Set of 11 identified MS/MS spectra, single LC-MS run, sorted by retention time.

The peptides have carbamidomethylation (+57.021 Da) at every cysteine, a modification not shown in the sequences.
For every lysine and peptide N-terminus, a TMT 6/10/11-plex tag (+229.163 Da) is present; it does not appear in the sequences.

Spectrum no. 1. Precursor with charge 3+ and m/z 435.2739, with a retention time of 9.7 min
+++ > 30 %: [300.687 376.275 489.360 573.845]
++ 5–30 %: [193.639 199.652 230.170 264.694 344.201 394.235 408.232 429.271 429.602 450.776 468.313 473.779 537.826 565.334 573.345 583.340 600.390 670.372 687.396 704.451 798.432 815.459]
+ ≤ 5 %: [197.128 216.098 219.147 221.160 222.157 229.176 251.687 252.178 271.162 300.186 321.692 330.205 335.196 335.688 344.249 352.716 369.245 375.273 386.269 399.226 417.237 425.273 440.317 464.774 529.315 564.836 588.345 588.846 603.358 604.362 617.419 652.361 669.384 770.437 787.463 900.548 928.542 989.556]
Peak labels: y(1) +K at 376.28, y(2) +I at 489.36, y(3) +Q at 617.42, y(4) +S at 704.45, b(1) +R at 386.27, b(1)++ at 193.64, b(3)++ +VD at 300.69, b(4) +S at 687.40, b(4)++ at 344.20, b(5) +Q at 815.46, b(5)++ at 408.23, b(6) +I at 928.54, b(6)++ at 464.77, y(3)-NH3 at 600.39, y(6)-H2O++ at 450.78, b(2)-NH3 at 468.31, b(3)-NH3 at 583.34, b(4)-H2O at 669.38, b(4)-NH3 at 670.37, b(4)-H2O++ at 335.20, b(4)-NH3++ at 335.69, b(5)-NH3 at 798.43, b(5)-H2O++ at 399.23, a(5) at 787.46, a(6) at 900.55, parent-H2O+++ at 429.27, parent-NH3+++ at 429.60, internal-SQ at 216.10, tag ion at 230.17
Possible identities:
1) RVDSQIK | 0.99
From protein: Aspartate aminotransferase (CTHT_0000600, G0RYU4)

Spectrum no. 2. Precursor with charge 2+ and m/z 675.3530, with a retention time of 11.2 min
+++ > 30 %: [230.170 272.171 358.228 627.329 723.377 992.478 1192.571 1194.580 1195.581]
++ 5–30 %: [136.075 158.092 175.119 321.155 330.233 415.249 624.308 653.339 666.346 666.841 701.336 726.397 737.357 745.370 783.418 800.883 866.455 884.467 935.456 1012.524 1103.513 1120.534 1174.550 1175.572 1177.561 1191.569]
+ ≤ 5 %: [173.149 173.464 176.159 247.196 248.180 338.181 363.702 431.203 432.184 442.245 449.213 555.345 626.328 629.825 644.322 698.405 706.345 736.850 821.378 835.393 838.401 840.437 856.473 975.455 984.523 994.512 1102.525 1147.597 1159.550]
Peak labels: y(1) +R at 175.12, y(2) +Y at 338.18, y(5) +GTQ at 624.31, y(6) +V at 723.38, y(7) +D at 838.40, y(8) +P at 935.46, y(9) +G at 992.48, b(1) +Q at 358.23, b(2) +G at 415.25, b(4) +PD at 627.33, b(5) +V at 726.40, b(6) +G at 783.42, b(7) +T at 884.47, b(8) +Q at 1012.52, y(1)-NH3 at 158.09, y(2)-NH3 at 321.16, y(3)-NH3 at 449.21, y(6)-NH3 at 706.35, y(7)-NH3 at 821.38, y(9)-NH3 at 975.46, b(7)-H2O at 866.46, b(8)-H2O at 994.51, a(1) at 330.23, a(5) at 698.41, a(7) at 856.47, a(8) at 984.52, parent-H2O++ at 666.35, parent-NH3++ at 666.84, immonium Y at 136.08, tag ion at 230.17
Possible identities:
1) QGPDVGTQYR | 0.99
From protein: peptide-methionine (S)-S-oxide reductase (CTHT_0074160, G0SI17)

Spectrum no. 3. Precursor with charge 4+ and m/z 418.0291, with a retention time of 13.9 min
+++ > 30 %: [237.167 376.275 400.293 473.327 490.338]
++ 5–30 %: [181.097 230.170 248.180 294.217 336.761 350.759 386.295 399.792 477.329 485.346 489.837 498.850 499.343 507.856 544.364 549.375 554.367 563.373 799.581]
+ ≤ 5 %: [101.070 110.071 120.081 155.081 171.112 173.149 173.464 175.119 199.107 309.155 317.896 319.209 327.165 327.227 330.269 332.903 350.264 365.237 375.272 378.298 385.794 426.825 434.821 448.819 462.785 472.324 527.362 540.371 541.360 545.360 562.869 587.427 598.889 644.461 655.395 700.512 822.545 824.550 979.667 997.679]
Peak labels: y(1) +K at 376.28, y(2) +P at 473.33, y(2)++ at 237.17, y(3) +A at 544.36, b(1) +K at 587.43, b(1)++ at 294.22, b(2) +I at 700.51, b(2)++ at 350.76, b(3) +V at 799.58, b(3)++ at 400.29, b(4)++ +P at 448.82, b(5) +T at 997.68, b(5)++ at 499.34, b(6)++ +Q at 563.37, b(7)++ +A at 598.89, y(4)-NH3 at 655.40, b(5)-H2O at 979.67, b(5)-H2O++ at 490.34, b(6)-H2O++ at 554.37, internal-PT-CO at 171.11, internal-PT-H2O at 181.10, internal-PT at 199.11, internal-PTQ-H2O at 309.16, internal-PTQ at 327.17, immonium Q at 101.07, tag ion at 230.17
Possible identities:
1) KIVPTQAPK | 0.99
From protein: 40S ribosomal protein S26 (CTHT_0018830, G0S2X4)

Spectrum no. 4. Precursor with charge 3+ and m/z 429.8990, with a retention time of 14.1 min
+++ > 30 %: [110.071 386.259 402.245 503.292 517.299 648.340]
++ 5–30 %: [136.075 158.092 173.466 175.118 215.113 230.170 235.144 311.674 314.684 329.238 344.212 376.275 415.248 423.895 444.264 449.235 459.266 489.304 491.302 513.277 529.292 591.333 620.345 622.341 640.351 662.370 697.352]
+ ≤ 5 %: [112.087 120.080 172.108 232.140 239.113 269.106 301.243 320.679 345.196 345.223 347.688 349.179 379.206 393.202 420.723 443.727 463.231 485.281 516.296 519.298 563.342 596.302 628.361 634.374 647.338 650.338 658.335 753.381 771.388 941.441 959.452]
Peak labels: y(1) +R at 175.12, y(2) +G at 232.14, y(3) +I at 345.22, y(4) +G at 402.25, y(5) +T at 503.29, y(6) +H at 640.35, y(6)++ at 320.68, y(7) +M at 771.39, y(9) +GM at 959.45, b(1) +V at 329.24, b(2) +G at 386.26, b(3) +M at 517.30, b(4) +M at 648.34, b(5)++ +H at 393.20, b(6)++ +T at 443.73, y(1)-NH3 at 158.09, y(2)-NH3 at 215.11, y(5)-H2O at 485.28, y(6)-H2O at 622.34, y(6)-H2O++ at 311.67, y(7)-H2O at 753.38, y(9)-H2O at 941.44, b(7)-H2O++ at 463.23, a(1) at 301.24, a(3) at 489.30, a(4) at 620.35, parent-H2O+++ at 423.90, internal-HT at 239.11, internal-MH at 269.11, immonium H at 110.07, immonium R-NH3 at 112.09, tag ion at 230.17
Possible identities:
1) VGMMHTGIGR | 0.99
From protein: Globin-sensor domain-containing protein (CTHT_0003760, G0RZQ1)

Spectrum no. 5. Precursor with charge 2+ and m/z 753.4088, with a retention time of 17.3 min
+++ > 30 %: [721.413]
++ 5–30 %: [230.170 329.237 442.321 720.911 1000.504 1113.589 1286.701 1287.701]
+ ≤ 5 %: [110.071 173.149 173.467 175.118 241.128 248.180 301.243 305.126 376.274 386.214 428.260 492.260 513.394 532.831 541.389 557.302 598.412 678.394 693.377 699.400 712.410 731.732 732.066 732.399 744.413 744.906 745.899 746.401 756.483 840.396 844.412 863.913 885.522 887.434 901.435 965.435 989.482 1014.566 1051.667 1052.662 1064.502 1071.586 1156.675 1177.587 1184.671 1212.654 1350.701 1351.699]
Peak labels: y(1) +R at 175.12, y(4) +GIM(ox) at 492.26, y(9) at 965.44, y(10) +V at 1064.50, y(11) +I at 1177.59, b(1) +V at 329.24, b(2) +I at 442.32, b(3) +V at 541.39, b(4) +G at 598.41, b(6) +TG at 756.48, b(7) +E at 885.52, b(8) +E at 1014.57, b(9) +G at 1071.59, b(10) +I at 1184.67, y(2)-NH3 at 305.13, y(4)-CH4SO at 428.26, y(5)-CH4SO at 557.30, y(8)-CH4SO at 844.41, y(9)-CH4SO at 901.44, y(10)-CH4SO at 1000.50, y(11)-CH4SO at 1113.59, a(1) at 301.24, a(3) at 513.39, a(10) at 1156.68, parent-CH4SO++ at 721.41, parent-H2O++ at 744.41, parent-NH3++ at 744.91, tag ion at 230.17
Possible identities:
1) VIVGTGEEGIM(ox)R | 0.99
From protein: catechol O-methyltransferase (CTHT_0037350, G0S7X6)

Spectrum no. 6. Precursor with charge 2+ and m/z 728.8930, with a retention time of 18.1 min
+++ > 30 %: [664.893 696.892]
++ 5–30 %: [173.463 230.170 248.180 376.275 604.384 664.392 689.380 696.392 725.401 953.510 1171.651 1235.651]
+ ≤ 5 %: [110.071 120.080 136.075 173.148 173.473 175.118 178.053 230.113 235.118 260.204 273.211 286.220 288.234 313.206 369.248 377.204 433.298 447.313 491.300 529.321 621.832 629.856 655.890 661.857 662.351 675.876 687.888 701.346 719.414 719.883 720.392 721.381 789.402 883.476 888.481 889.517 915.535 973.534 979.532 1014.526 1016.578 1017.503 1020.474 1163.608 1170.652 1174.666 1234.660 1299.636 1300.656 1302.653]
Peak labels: y(1) +K at 376.28, y(2) +D at 491.30, y(3) +L at 604.38, y(4) +D at 719.41, y(6) +M(ox)L at 979.53, b(1) +M(ox) at 377.20, y(6)-CH4SO at 915.54, y(7)-CH4SO at 1016.58, b(5)-CH4SO at 789.40, b(7)-CH4SO at 1017.50, parent-CH4SO++ at 696.89, parent-H2O++ at 719.88, tag ion at 230.17
Possible identities:
1) M(ox)TM(ox)LDLDK | 0.90
From protein: Phosducin-like protein (CTHT_0014620, G0S1S3)

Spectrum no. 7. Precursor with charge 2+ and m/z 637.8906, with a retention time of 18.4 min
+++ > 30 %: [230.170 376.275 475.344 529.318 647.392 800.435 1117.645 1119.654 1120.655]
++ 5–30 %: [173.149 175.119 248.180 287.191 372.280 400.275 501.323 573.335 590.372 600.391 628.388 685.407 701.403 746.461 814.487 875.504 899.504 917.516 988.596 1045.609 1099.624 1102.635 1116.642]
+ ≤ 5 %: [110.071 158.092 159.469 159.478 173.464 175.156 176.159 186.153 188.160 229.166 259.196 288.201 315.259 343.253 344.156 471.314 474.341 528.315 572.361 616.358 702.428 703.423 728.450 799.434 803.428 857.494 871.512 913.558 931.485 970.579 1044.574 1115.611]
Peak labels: y(1) +K at 376.28, y(2) +V at 475.34, y(3) +D at 590.37, y(4) +G at 647.39, y(5) +V at 746.46, y(6) +E at 875.50, y(7) +I at 988.60, b(1) +G at 287.19, b(2) +I at 400.28, b(3) +E at 529.32, b(4) +V at 628.39, b(5) +G at 685.41, b(6) +D at 800.44, b(7) +V at 899.50, y(3)-H2O at 572.36, y(5)-H2O at 728.45, y(6)-H2O at 857.49, y(7)-H2O at 970.58, a(1) at 259.20, a(2) at 372.28, a(3) at 501.32, a(4) at 600.39, a(7) at 871.51, tag ion at 230.17
Possible identities:
1) GIEVGDVK | 0.99
From protein: Dihydrolipoamide dehydrogenase (CTHT_0048590, G0SB20)

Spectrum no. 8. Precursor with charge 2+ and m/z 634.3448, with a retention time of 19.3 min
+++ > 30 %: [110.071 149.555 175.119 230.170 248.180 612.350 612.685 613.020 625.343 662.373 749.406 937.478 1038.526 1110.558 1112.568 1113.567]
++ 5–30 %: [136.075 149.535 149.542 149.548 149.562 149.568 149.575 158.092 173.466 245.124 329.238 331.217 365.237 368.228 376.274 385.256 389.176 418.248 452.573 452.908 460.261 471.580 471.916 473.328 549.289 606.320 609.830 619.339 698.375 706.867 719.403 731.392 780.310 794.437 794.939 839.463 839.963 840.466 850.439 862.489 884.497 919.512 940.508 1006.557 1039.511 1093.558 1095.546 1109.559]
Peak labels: y(1) +R at 175.12, y(6) at 606.32, y(7) +L at 719.40, y(8) +M at 850.44, y(9) +S at 937.48, b(1) +T at 331.22, b(2) +S at 418.25, b(3) +M at 549.29, b(4) +L at 662.37, b(5) +S at 749.41, b(6) +L at 862.49, b(7) +G at 919.51, y(1)-NH3 at 158.09, y(2)-NH3 at 245.12, y(4)-NH3 at 389.18, b(5)-H2O at 731.39, parent-H2O++ at 625.34, tag ion at 230.17
Possible identities:
1) TSMLSLGSSR | 0.99
From protein: glucan endo-1,3-beta-D-glucosidase (CTHT_0003990, G0RZS2)

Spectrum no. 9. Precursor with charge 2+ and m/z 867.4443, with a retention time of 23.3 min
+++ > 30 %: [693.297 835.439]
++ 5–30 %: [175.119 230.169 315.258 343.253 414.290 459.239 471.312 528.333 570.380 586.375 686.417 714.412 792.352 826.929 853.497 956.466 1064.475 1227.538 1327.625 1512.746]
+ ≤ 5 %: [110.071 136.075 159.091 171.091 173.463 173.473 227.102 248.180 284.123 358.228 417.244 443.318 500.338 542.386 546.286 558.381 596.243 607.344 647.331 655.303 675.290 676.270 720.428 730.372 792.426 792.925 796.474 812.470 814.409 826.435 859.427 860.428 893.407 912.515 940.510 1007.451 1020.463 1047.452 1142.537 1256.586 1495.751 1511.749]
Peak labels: y(1) +R at 175.12, y(3) +IE at 417.24, y(4) +E at 546.29, y(5) +T at 647.33, y(8) +PEM(ox) at 1020.46, b(1) +I at 343.25, b(2) +A at 414.29, b(3) +N at 528.33, b(4) +W at 714.41, b(6) +PE at 940.51, y(6)-CH4SO at 730.37, y(8)-CH4SO at 956.47, y(9)-CH4SO at 1142.54, y(10)-CH4SO at 1256.59, y(11)-CH4SO at 1327.63, b(11)-CH4SO at 1495.75, a(1) at 315.26, a(3) at 500.34, a(4) at 686.42, a(6) at 912.52, parent-CH4SO++ at 835.44, immonium W at 159.09, tag ion at 230.17
Possible identities:
1) IANWPEM(ox)TEIER | 0.90
From protein: Uncharacterized protein (CTHT_0007020, G0RYK5)

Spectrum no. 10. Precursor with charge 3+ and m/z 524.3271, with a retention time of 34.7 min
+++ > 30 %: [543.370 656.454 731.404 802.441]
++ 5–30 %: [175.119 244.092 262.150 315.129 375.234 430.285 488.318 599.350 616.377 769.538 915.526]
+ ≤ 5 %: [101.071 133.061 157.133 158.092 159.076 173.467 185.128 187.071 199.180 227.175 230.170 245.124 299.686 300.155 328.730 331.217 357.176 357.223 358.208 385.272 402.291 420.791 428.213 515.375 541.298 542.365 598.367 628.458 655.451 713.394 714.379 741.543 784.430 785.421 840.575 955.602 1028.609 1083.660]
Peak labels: y(1) +R at 175.12, y(2) +S at 262.15, y(3) +I at 375.23, y(4) +L at 488.32, y(5) +Q at 616.38, y(6) +D at 731.40, y(7) +A at 802.44, y(8) +L at 915.53, y(9) +L at 1028.61, b(1) +T at 331.22, b(2) +V at 430.29, b(3) +L at 543.37, b(4) +L at 656.45, b(5) +L at 769.54, b(6) +A at 840.58, b(7) +D at 955.60, b(8) +Q at 1083.66, y(1)-NH3 at 158.09, y(2)-NH3 at 245.12, y(3)-H2O at 357.22, y(3)-NH3 at 358.21, y(5)-H2O at 598.37, y(5)-NH3 at 599.35, y(5)-H2O++ at 299.69, y(6)-H2O at 713.39, y(6)-NH3 at 714.38, y(7)-H2O at 784.43, y(7)-NH3 at 785.42, a(2) at 402.29, a(3) at 515.38, a(4) at 628.46, a(5) at 741.54, internal-LA-CO at 157.13, internal-AD-CO at 159.08, internal-LA at 185.13, internal-AD at 187.07, internal-LL-CO at 199.18, internal-LL at 227.18, internal-DQ at 244.09, internal-LAD at 300.16, internal-ADQ at 315.13, internal-DQL at 357.18, internal-LADQ at 428.21, immonium Q at 101.07, tag ion at 230.17
Possible identities:
1) TVLLLADQLISR | 0.99
From protein: non-specific serine/threonine protein kinase (CTHT_0007940, G0RZX2)

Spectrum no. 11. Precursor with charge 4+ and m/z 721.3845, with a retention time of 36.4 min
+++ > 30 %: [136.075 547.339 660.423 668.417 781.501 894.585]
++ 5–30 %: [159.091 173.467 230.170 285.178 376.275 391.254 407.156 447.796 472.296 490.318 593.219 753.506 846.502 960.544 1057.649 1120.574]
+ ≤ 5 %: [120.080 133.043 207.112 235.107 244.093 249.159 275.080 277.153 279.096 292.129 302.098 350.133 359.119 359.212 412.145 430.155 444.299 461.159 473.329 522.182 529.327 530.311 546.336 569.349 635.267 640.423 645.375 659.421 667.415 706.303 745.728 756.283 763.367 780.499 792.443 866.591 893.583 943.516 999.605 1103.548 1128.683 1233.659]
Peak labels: y(1) +K at 376.28, y(2) +N at 490.32, y(3) +G at 547.34, y(4) +L at 660.42, y(5) +W at 846.50, y(6) +N at 960.54, y(7) +C at 1120.57, y(8) +I at 1233.66, b(1) +E at 359.21, b(2) +I at 472.30, b(3) +P at 569.35, b(4) +V at 668.42, b(5) +L at 781.50, b(6) +I at 894.59, b(7) +Y at 1057.65, b(8) +A at 1128.68, y(3)-H2O at 529.33, y(3)-NH3 at 530.31, y(6)-NH3 at 943.52, y(7)-NH3 at 1103.55, a(2) at 444.30, a(4) at 640.42, a(5) at 753.51, a(6) at 866.59, internal-YA-CO at 207.11, internal-YA at 235.11, internal-AGD at 244.09, internal-IY-CO at 249.16, internal-CN at 275.08, internal-IY at 277.15, internal-DY at 279.10, internal-YAG at 292.13, internal-DAD at 302.10, internal-ADY at 350.13, internal-GDAD at 359.12, internal-YAGD at 407.16, internal-CNW at 461.16, immonium C(cam) at 133.04, immonium Y at 136.08, immonium W at 159.09, tag ion at 230.17
Possible identities:
1) EIPVLIYAGDADYICNWLGNK | 0.99
From protein: Carboxypeptidase (CTHT_0026440, G0S6J5)

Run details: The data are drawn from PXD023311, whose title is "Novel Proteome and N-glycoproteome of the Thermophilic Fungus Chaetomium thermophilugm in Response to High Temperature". The sample was sourced from Thermochaetoides thermophila. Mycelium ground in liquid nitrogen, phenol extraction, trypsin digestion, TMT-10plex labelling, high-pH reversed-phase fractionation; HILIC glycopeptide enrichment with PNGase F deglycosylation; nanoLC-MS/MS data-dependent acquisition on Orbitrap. Digestion was done with trypsin. Acquired on Q Exactive Plus with HCD.